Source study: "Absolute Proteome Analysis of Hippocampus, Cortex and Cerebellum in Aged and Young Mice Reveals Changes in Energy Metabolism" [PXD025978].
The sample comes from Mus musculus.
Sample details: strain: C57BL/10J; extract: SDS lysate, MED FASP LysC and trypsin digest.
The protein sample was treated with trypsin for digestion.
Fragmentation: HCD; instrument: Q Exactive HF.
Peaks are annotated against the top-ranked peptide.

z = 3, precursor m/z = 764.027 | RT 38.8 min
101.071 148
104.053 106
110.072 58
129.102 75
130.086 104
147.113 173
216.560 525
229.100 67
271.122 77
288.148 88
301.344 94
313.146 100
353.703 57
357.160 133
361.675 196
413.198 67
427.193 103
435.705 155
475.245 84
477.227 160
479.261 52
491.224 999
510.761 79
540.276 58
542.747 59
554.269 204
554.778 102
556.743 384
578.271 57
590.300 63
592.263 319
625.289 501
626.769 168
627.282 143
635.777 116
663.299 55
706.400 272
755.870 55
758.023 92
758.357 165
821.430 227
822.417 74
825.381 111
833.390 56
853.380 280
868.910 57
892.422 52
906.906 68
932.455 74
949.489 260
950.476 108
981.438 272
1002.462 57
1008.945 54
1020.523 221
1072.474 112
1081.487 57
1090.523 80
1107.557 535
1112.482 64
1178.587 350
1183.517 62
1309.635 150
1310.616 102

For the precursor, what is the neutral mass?
Neutral mass = 3 × (m/z − 1.00728) = 2289.059 Da.

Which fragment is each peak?
147.113 is y1; 479.261 is y4; 706.400 is y6; 353.703 is y6^2; 821.430 is y7; 949.489 is y8; 475.245 is y8^2; 1020.523 is y9; 510.761 is y9^2; 1107.557 is y10; 1178.587 is y11; 1309.635 is y12; 833.390 is y15^2; 868.910 is y16^2; 288.148 is b2; 625.289 is b5; 313.146 is b5^2; 361.675 is b6^2; 853.380 is b7; 427.193 is b7^2; 981.438 is b8; 491.224 is b8^2; 1112.482 is b9; 556.743 is b9^2; 1183.517 is b10; 592.263 is b10^2; 635.777 is b11^2; 1072.474 is b19^2; 129.102 is y1-H2O; 130.086 is y1-NH3; 932.455 is y8-NH3; 1090.523 is y10-NH3; 271.122 is b2-NH3; 626.769 is b11-H2O^2; 825.381 is a7; 758.023 is precursor-H2O^3; 758.357 is precursor-NH3^3; 229.100 is int(PM); 357.160 is int(PMQ); 101.071 is imm. Q; 104.053 is imm. M; 110.072 is imm. H

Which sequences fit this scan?
MRHEAPMQMASAQDARFGQK (prob. 0.99)

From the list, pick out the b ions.
b2, b5, b6, b7, b8, b9, b10, b11 and b19.